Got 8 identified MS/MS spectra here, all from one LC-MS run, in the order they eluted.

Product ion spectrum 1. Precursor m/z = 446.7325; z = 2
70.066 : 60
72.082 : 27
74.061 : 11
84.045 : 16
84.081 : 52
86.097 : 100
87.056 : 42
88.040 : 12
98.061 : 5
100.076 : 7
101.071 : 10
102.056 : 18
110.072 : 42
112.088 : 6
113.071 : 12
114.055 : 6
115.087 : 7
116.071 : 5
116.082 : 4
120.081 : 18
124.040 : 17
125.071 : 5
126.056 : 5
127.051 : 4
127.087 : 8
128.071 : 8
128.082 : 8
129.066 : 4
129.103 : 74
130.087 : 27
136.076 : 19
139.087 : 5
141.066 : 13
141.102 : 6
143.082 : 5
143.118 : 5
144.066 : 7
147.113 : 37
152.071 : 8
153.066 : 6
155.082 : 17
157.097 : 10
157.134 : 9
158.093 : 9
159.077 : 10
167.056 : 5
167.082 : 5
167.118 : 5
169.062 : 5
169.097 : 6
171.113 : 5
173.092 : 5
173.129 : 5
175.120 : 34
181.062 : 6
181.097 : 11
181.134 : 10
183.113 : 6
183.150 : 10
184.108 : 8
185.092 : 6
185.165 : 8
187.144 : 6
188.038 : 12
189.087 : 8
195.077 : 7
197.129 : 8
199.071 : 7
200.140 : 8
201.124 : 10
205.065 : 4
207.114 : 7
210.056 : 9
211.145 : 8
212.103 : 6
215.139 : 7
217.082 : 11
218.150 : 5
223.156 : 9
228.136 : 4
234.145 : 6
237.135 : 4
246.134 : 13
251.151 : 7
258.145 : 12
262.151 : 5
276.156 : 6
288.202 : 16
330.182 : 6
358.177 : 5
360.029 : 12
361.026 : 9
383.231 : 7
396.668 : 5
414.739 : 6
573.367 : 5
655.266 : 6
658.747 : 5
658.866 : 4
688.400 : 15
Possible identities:
  GM[Oxidation]DTALLR 0.95
Modifications: oxidation on M2
Molecular formula: C36H65N11O13S
Theoretical neutral mass: 891.4484 Da
Protein match: Uncharacterized protein (CELE_F10E7.6, Q19303)
Protein positions: 115-122
Residues whose order the peaks leave open: G1-M2, T4-L6
Fragment annotation: {"immonium L/I": 86.097, "y1": 175.120, "y2": 288.202, "y6": 688.400, "b2-CH4SO": 141.066, "immonium D": 88.040, "immonium T": 74.061, "y1-NH3": 158.093, "immonium R-NH3": 112.088, "y5": 573.367, "b2": 205.065}

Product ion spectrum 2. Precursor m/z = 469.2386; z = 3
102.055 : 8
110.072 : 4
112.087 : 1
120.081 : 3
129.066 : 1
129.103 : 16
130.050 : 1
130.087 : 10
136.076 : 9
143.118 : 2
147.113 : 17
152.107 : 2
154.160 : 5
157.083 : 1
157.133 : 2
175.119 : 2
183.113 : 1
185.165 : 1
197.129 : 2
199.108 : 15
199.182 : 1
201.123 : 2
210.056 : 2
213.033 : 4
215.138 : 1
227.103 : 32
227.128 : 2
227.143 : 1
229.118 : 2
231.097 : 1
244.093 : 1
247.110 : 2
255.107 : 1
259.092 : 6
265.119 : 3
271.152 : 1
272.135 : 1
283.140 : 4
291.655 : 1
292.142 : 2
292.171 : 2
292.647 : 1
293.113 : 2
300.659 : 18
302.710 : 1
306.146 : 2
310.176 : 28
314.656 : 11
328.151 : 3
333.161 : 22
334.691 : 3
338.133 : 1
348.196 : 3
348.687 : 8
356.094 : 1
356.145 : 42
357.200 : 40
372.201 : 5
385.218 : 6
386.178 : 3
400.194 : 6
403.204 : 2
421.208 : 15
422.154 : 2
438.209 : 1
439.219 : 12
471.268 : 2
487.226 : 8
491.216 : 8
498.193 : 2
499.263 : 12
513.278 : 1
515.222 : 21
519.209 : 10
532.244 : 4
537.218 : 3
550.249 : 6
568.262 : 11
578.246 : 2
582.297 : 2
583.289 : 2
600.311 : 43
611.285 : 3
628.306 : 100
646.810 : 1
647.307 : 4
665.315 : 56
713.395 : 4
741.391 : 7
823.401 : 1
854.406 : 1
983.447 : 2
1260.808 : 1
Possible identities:
  IDRNEIPEEYK 0.99
Modifications: none
Molecular formula: C61H96N16O22
Theoretical neutral mass: 1404.6885 Da
Protein match: MICOS complex subunit MIC19 (chch-3, Q21551)
Protein positions: 18-28
Residues whose order the peaks leave open: none
Fragment annotation: {"b5": 628.306, "y5": 665.315, "a5": 600.311, "internal PEE": 356.145, "internal PE": 227.103, "y2": 310.176, "y5²⁺": 333.161, "internal DRNE": 515.222, "y1": 147.113, "y1-H2O": 129.103, "y3-H2O": 421.208, "internal PE-CO": 199.108, "b4": 499.263, "y3": 439.219, "b5²⁺": 314.656, "y4": 568.262, "internal PEEY": 519.209, "y1-NH3": 130.087, "immonium Y": 136.076, "immonium E": 102.055, "b6": 741.391, "y4-H2O": 550.249, "internal EE": 259.092, "internal RNE": 400.194, "b3": 385.218, "y5-H2O": 647.307, "a6": 713.395, "internal EY-CO": 265.119, "internal DRN": 386.178, "b5-NH3": 611.285, "a4": 471.268, "a2": 201.123, "internal EY": 293.113, "b2": 229.118, "internal EEY": 422.154, "b5-NH3²⁺": 306.146, "internal DR": 272.135, "internal RNEI": 513.278, "internal RN": 271.152, "y10²⁺": 646.810, "internal NE": 244.093, "internal EE-CO": 231.097, "internal PEE-H2O": 338.133, "immonium R-NH3": 112.087}

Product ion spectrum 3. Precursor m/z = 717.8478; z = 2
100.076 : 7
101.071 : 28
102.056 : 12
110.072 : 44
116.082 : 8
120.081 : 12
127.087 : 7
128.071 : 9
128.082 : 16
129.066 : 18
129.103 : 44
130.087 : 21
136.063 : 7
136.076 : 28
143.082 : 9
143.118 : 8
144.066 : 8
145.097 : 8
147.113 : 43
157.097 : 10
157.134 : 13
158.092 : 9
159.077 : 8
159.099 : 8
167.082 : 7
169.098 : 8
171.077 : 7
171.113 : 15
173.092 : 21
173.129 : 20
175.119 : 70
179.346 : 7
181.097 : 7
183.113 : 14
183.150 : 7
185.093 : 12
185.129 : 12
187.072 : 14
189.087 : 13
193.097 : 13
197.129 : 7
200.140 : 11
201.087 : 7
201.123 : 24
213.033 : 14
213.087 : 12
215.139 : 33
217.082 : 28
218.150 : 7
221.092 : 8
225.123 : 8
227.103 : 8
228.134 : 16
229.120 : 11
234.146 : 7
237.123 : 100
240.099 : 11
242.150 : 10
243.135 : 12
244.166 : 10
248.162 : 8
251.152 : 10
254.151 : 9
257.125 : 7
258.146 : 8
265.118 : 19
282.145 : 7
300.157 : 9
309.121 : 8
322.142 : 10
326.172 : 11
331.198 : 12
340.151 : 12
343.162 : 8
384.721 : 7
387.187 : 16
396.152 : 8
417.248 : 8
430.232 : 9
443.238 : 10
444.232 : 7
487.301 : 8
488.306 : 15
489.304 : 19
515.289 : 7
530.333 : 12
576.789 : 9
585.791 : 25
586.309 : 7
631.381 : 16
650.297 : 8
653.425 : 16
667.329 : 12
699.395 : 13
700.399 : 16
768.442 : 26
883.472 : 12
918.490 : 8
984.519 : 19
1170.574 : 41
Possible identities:
  TYGETDHTLLER 0.99
Modifications: none
Molecular formula: C61H95N17O23
Theoretical neutral mass: 1433.6787 Da
Protein match: 4-hydroxyphenylpyruvate dioxygenase (hpd-1, Q22633)
Protein positions: 137-148
Residues whose order the peaks leave open: L10-E11
Fragment annotation: {"a2": 237.123, "y1": 175.119, "immonium H": 110.072, "y10": 1170.574, "immonium Y": 136.076, "y6": 768.442, "y10²⁺": 585.791, "y8": 984.519, "b2": 265.118, "y5": 631.381, "y7": 883.472, "immonium E": 102.056, "y11²⁺": 667.329, "y4": 530.333, "b3": 322.142, "y10-H2O²⁺": 576.789, "y1-NH3": 158.092, "y3": 417.248, "y6²⁺": 384.721}

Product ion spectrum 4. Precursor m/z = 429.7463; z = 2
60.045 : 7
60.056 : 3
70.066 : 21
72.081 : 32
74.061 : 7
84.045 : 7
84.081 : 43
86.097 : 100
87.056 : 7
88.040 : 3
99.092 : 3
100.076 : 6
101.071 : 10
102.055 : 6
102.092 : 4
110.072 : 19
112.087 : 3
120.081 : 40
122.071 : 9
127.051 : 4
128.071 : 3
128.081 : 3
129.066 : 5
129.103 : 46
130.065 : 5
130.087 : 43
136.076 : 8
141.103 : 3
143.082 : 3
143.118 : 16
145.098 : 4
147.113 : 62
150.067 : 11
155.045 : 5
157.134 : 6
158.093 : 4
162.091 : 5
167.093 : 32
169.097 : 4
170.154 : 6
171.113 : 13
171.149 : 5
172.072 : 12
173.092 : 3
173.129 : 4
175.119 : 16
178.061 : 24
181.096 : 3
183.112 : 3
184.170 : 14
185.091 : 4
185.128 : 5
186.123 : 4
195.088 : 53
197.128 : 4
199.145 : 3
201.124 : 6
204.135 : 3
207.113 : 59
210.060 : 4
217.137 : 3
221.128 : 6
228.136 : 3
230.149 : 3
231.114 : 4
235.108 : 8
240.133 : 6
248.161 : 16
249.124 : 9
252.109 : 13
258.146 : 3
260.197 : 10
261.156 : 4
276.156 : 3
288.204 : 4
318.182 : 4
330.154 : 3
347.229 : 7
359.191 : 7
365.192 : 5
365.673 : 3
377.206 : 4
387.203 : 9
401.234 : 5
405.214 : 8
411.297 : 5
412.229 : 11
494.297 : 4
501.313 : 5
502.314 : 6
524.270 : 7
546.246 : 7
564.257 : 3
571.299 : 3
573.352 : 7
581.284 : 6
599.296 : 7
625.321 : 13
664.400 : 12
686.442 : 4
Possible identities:
  GHGLFSIK 0.99
Modifications: none
Molecular formula: C40H63N11O10
Theoretical neutral mass: 857.4759 Da
Protein match: NADH-cytochrome b5 reductase (hpo-19, O16521)
Protein positions: 161-168
Residues whose order the peaks leave open: none
Fragment annotation: {"immonium L/I": 86.097, "y1": 147.113, "b2": 195.088, "y1-H2O": 129.103, "y1-NH3": 130.087, "immonium K-NH3": 84.081, "immonium F": 120.081, "a2": 167.093, "immonium H": 110.072, "b3": 252.109, "y6": 664.400, "y2": 260.197, "internal GLFS": 405.214, "b6": 599.296, "y3": 347.229, "immonium S": 60.045, "b6-H2O": 581.284, "b4": 365.192, "y7²⁺": 401.234, "internal GLF": 318.182, "y4": 494.297, "a6": 571.299}

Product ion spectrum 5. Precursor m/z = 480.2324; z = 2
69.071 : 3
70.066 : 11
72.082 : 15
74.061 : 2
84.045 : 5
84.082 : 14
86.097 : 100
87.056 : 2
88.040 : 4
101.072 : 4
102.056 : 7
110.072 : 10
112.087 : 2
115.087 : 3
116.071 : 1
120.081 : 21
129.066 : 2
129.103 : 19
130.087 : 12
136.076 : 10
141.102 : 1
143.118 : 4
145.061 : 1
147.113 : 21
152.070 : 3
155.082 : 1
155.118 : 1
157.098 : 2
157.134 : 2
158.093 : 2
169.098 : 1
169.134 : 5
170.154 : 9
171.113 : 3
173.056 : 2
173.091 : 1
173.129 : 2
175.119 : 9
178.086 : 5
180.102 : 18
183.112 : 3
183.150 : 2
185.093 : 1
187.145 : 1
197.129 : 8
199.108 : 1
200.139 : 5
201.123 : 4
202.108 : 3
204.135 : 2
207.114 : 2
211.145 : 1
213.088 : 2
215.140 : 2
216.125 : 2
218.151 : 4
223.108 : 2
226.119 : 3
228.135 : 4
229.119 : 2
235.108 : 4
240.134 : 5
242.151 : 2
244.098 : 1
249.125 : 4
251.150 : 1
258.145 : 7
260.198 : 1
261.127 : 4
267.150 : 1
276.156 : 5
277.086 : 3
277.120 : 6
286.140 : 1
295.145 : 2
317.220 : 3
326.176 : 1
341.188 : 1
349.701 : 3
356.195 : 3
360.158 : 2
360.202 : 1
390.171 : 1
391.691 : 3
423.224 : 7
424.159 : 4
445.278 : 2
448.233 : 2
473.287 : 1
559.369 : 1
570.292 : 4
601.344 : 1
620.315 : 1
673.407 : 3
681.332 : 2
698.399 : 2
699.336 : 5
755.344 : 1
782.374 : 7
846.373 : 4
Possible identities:
  IM[Oxidation]EFFEK 0.99
Modifications: oxidation on M2
Molecular formula: C45H66N8O13S
Theoretical neutral mass: 958.4470 Da
Protein match: V-type proton ATPase subunit E (vha-8, Q95X44)
Protein positions: 53-59
Residues whose order the peaks leave open: none
Fragment annotation: {"immonium L/I": 86.097, "y1": 147.113, "immonium F": 120.081, "y1-H2O": 129.103, "immonium K-NH3": 84.082, "y1-NH3": 130.087, "b2-CH4SO": 197.129, "y2-H2O": 258.145, "y6-CH4SO": 782.374, "y3": 423.224, "immonium E": 102.056, "y2": 276.156, "y5": 699.336, "immonium E-H2O": 84.045, "y4": 570.292, "y6": 846.373, "b2": 261.127, "p-CH4SO²⁺": 448.233, "y5-H2O": 681.332, "b3": 390.171}

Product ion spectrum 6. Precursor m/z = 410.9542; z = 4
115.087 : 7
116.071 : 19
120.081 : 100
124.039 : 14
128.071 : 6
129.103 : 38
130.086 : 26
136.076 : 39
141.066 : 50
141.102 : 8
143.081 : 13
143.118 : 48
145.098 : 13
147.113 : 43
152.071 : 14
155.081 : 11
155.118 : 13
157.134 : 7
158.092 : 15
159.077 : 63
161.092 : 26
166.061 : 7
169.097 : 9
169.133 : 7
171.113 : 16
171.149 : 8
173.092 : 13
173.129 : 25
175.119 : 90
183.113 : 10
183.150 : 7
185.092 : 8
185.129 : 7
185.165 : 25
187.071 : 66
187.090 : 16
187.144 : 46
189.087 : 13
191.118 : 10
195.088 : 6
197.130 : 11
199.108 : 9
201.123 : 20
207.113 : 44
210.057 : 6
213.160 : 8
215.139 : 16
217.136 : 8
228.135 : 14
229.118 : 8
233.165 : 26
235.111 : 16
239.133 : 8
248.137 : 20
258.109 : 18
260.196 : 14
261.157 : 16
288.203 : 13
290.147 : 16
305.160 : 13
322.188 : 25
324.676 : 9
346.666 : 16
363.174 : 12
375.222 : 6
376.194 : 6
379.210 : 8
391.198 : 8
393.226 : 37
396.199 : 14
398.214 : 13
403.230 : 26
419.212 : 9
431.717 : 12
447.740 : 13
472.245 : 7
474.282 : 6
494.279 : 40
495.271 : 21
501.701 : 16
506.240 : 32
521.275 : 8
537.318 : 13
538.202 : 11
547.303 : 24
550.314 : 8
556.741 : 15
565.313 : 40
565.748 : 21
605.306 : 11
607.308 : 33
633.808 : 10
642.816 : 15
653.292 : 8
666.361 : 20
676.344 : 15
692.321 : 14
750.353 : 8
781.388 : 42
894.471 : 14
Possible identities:
  SLFAADSSGLSDPFAR 0.90
Modifications: none
Molecular formula: C72H109N19O25
Theoretical neutral mass: 1639.7842 Da
Protein match: Otoferlin (OTOF, Q9HC10)
Protein positions: 971-986
Residues whose order the peaks leave open: S1-L2, F3-S7, G9-L10, D12-P13, F14-A15
Fragment annotation: {"immonium F": 120.081, "y1": 175.119, "y3": 393.226, "a2": 173.129, "b2": 201.123, "y6²⁺": 346.666, "y1-NH3": 158.092, "b7": 692.321, "y8²⁺": 431.717, "y5": 605.306, "b2-H2O": 183.113, "y3-NH3": 376.194}
Probable second peptide in the scan: TSFLDESFRK (3+), giving y1 147.113, b2 189.087, y4 537.318, y5 666.361, y6 781.388, y7 894.471

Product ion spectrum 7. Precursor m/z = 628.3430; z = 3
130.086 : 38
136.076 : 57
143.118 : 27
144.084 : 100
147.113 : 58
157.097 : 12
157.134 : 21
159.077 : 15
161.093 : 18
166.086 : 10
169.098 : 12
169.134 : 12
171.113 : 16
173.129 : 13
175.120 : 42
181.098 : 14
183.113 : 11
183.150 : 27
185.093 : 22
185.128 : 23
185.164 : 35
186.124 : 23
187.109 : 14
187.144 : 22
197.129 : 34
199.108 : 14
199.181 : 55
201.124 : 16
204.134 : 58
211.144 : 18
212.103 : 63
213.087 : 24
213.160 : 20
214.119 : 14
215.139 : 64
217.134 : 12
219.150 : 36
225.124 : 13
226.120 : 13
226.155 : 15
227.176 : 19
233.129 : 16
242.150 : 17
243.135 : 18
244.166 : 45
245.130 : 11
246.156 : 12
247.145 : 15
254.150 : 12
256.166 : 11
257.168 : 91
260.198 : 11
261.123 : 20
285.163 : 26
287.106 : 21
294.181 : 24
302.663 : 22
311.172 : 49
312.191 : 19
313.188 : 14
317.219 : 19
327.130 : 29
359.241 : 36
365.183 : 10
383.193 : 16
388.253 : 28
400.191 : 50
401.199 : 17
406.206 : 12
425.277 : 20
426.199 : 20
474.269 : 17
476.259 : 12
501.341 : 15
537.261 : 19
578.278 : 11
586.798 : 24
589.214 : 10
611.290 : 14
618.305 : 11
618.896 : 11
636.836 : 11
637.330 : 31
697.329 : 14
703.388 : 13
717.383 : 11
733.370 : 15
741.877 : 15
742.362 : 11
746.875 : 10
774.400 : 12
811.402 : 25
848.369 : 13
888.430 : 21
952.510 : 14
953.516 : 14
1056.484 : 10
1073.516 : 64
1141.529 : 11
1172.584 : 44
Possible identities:
  LPTIPSDSSDQLQIAIGK 0.90
Modifications: none
Molecular formula: C82H139N21O29
Theoretical neutral mass: 1882.0048 Da
Protein match: Nuclear anchorage protein 1 (anc-1, Q9N4M4)
Protein positions: 2782-2799
Residues whose order the peaks leave open: L1-P2, P5-Q11, L12-Q13
Fragment annotation: {"y1": 147.113, "y2": 204.134, "y1-NH3": 130.086, "y4": 388.253, "a2": 183.150, "b3-H2O": 294.181, "y2-H2O": 186.124, "b4": 425.277, "b3": 312.191, "y3": 317.219, "b2": 211.144, "y5": 501.341, "y2-NH3": 187.109, "b11": 1141.529}

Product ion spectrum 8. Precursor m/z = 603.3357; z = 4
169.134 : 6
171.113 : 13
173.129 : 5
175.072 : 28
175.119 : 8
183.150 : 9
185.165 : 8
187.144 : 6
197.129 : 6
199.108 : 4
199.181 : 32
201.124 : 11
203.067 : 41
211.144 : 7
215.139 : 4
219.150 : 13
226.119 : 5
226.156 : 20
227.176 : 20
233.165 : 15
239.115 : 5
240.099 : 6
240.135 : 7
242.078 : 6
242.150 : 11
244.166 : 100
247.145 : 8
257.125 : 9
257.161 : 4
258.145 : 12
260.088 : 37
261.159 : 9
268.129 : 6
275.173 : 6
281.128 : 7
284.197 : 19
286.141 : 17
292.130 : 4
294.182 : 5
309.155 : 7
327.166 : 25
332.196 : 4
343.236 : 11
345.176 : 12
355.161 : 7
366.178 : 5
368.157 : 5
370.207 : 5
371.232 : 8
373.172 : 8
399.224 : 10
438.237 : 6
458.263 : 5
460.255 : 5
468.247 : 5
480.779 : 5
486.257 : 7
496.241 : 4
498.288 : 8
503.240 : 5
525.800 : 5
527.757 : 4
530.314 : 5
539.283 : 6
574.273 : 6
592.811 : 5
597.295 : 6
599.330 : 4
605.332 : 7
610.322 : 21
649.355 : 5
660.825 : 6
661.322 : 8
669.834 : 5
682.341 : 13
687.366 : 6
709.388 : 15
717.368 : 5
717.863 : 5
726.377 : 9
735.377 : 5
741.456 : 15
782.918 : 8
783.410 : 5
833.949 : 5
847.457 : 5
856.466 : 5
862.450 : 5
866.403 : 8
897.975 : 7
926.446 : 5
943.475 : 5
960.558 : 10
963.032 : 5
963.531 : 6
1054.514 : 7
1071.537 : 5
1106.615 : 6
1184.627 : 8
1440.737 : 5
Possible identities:
  SDGLLLQQQIAHHLDPTSIVPK 0.90
Modifications: none
Molecular formula: C107H176N30O33
Theoretical neutral mass: 2409.3016 Da
Residues whose order the peaks leave open: S1-D2, Q7-H12, H13-L14, P16-I19, P21-K22
Fragment annotation: {"y2": 244.166, "b2": 203.067, "b3": 260.088, "a2": 175.072, "y2-H2O": 226.156, "internal GLL": 284.197, "internal DGL": 286.141, "b7-H2O": 709.388, "y7": 741.456, "a4": 345.176, "y3": 343.236, "internal DGLL": 399.224, "y7²⁺": 371.232, "b4": 373.172, "b5": 486.257, "b4-H2O": 355.161, "y16-NH3²⁺": 897.975, "y17²⁺ iso1": 963.531, "y10": 1106.615, "b3-H2O": 242.078, "y12-NH3²⁺": 649.355, "b5-H2O": 468.247, "y15-NH3²⁺": 833.949, "internal LQQ": 370.207, "y17²⁺": 963.032, "internal HLD": 366.178, "a5": 458.263, "y8": 856.466, "internal HHLD": 503.240, "b6": 599.330}

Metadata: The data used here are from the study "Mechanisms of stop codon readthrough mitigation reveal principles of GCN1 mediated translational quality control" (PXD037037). The study's record names Caenorhabditis elegans and Homo sapiens. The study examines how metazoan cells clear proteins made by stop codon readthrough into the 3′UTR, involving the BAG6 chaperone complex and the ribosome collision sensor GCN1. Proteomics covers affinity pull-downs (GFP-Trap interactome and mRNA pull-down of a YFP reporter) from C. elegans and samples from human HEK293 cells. Digestion protease: trypsin. The spectra come from Q Exactive HF, and fragmentation was by HCD.